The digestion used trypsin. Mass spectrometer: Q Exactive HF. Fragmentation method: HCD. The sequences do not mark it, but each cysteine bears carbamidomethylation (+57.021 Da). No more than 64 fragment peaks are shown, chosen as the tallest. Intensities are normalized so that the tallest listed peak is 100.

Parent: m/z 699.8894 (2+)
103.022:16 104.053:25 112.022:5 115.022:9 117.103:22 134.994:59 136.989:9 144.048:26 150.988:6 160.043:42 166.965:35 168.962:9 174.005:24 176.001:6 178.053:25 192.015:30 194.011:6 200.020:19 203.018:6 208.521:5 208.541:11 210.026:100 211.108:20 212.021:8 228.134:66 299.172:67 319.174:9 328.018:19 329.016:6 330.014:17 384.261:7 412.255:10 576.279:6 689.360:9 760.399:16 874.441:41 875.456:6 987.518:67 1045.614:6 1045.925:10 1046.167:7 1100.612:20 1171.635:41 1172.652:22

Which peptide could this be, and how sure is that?
VQAIINALQESGR
P(correct): 0.99
Next best: none

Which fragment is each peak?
[(319.174, "y3+"), (576.279, "y5+"), (689.360, "y6+"), (760.399, "y7+"), (874.441, "y8+"), (987.518, "y9+"), (1100.612, "y10+"), (1171.635, "y11+"), (228.134, "b2+"), (299.172, "b3+"), (412.255, "b4+"), (211.108, "b2-NH3+"), (384.261, "a4+")]

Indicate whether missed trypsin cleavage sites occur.
Count: 0.